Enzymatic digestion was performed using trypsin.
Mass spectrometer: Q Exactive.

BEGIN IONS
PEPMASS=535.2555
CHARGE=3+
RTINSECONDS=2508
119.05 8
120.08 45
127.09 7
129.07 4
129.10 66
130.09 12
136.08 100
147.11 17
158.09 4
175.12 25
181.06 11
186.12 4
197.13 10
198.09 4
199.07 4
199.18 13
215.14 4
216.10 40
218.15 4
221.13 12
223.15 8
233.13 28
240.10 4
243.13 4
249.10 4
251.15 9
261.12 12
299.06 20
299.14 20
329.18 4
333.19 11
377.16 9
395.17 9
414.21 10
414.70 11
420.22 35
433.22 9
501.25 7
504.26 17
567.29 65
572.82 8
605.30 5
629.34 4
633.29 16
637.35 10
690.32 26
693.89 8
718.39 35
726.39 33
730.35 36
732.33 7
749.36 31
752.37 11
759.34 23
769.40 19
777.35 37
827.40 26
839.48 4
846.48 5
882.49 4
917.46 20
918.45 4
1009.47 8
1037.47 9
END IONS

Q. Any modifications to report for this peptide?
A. Negative.

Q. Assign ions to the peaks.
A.
m/z 175.12: y(1)
m/z 333.19: y(3)
m/z 420.22: y(4)
m/z 567.29: y(5)
m/z 730.35: y(6)
m/z 827.40: y(7)
m/z 414.21: y(7) 2+
m/z 433.22: b(3)
m/z 504.26: b(4)
m/z 633.29: b(5)
m/z 690.32: b(6)
m/z 777.35: b(7)
m/z 1037.47: b(9)
m/z 158.09: y(1)-NH3
m/z 759.34: b(7)-H2O
m/z 605.30: a(5)
m/z 749.36: a(7)
m/z 1009.47: a(9)
m/z 233.13: internal PY-CO
m/z 261.12: internal PY
m/z 120.08: Imm-F
m/z 136.08: Imm-Y

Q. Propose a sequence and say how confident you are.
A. RFEAEGSPYFSSAR [high, 99%]

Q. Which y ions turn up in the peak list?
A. y1, y3, y4, y5, y6 and y7.

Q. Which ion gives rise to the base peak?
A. Ion: Imm-Y. m/z: 136.08. Corresponds to the immonium ion of tyrosine.

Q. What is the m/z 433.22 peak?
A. m/z 433.22 is due to b(3), that is, the first 3 residues (RFE), charge 1+.

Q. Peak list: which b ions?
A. b3, b4, b5, b6, b7 and b9.